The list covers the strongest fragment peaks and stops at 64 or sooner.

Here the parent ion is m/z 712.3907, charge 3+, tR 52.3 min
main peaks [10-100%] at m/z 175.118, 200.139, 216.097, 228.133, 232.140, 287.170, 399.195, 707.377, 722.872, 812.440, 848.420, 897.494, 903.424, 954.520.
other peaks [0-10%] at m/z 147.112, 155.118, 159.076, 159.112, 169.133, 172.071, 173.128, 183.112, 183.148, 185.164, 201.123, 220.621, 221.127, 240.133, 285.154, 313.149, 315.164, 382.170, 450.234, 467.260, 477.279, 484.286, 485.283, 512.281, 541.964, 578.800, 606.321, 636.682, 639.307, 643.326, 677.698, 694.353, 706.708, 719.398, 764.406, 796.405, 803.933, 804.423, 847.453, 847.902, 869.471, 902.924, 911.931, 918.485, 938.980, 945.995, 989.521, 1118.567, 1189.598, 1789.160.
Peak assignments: 175.118 [y1] | 232.140 [y2] | 578.800 [y10++] | 643.326 [y11++] | 707.377 [y12++] | 812.440 [y14++] | 897.494 [y16++] | 954.520 [y17++] | 636.682 [y17+++] | 228.133 [b2] | 399.195 [b4] | 512.281 [b5] | 803.933 [y14-NH3++] | 945.995 [y17-NH3++] | 382.170 [b4-NH3] | 200.139 [a2] | 484.286 [a5] | 706.708 [precursor-NH3+++] | 172.071 [internal NG] | 173.128 [internal SL-CO] | 183.112 [internal SL-H2O] | 201.123 [internal SL] | 285.154 [internal LNG]
Match: NLNGLPIKEVPSLERNEGR, firm, 99%
Modifications: none; Calculated mass: 2134.1495 Da; Precursor mass error: +0.4 ppm; Bonds covered: 9 of 18; Species: Homo sapiens; Neutral mass: 2134.150 Da; Residues whose order the peaks leave open: N1-L2, P6-I7, V10-E17

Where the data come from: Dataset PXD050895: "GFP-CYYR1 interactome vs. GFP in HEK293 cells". Sample organism: Homo sapiens. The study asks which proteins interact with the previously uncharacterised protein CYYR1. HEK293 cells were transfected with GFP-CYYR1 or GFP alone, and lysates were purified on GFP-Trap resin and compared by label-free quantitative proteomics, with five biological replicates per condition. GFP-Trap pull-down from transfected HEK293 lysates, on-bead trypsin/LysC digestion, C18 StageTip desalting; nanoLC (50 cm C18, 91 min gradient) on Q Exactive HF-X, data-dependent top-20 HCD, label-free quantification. Experimental condition: strain: HEK293; material: cell lysate; extract: GFP-Trap affinity pull-down. Proteolytic enzyme: trypsin. Fragmentation was carried out by HCD, with Q Exactive HF-X as the instrument.